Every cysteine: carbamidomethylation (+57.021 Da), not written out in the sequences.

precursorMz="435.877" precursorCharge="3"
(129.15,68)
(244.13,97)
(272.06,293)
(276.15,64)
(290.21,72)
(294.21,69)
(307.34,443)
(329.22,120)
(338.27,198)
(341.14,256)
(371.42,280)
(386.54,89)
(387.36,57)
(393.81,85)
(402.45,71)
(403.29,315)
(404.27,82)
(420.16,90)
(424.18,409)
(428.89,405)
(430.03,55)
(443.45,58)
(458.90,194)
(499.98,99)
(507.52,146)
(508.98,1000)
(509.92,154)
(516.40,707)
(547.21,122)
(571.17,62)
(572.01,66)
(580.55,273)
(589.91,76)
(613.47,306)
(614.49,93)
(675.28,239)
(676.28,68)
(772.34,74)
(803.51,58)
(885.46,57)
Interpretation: ECCDKPLLE[+14.0157]K
Certainty: 0.80
Precursor neutral mass: 1304.609 Da
Peak labels: {"403.29": "y3", "516.40": "y4", "613.47": "y5", "307.34": "y5^2+", "371.42": "y6^2+", "428.89": "y7^2+", "580.55": "b9^2+", "129.15": "y1-H2O", "547.21": "b4-H2O", "675.28": "b5-H2O", "338.27": "b5-H2O^2+", "772.34": "b6-H2O", "885.46": "b7-H2O", "443.45": "b7-H2O^2+", "272.06": "b2-H2O or y2-H2O", "499.98": "b8-H2O^2+ or y8-H2O^2+", "508.98": "y8^2+ or b8^2+", "404.27": "y3 M+1", "614.49": "y5 M+1"}

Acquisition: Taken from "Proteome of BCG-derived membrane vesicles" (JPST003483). Species: Mycobacterium tuberculosis variant bovis BCG. Sample conditions: strain: BCG; material: membrane vesicles; extract: SDS-PAGE in-gel tryptic digest. The enzyme used for digestion was trypsin. Which instrument? LTQ Orbitrap Velos Pro. The fragment scans are low resolution (about ±0.5 m/z).